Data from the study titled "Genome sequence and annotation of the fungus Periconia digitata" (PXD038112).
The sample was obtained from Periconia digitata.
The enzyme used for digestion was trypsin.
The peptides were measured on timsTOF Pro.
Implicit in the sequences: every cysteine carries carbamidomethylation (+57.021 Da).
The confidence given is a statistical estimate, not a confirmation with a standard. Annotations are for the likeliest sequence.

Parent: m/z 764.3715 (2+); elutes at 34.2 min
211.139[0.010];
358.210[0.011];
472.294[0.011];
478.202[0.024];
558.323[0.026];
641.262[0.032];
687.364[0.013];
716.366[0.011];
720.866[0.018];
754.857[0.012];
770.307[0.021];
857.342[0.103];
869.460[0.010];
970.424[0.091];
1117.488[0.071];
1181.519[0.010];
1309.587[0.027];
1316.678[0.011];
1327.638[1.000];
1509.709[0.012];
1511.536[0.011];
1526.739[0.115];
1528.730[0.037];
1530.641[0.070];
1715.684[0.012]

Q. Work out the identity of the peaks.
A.
  478.202 y4
  641.262 y5
  770.307 y6
  857.342 y7
  970.424 y8
  1117.488 y9
  1327.638 y11
  720.866 y12++
  558.323 b5
  1309.587 y11-H2O
  869.460 b8-H2O
  358.210 internal-PLF
  687.364 internal-PLFLSE

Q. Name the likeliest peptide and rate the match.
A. SIPLFLSEYGCNK, 99%

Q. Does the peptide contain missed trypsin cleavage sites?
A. No, none.

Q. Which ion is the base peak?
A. mz=1327.638; ion=y11; description=the last 11 residues (PLFLSEYGCNK), charge 1+

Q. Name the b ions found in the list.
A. b5.

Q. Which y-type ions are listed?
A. y4, y5, y6, y7, y8, y9, y11 and y12.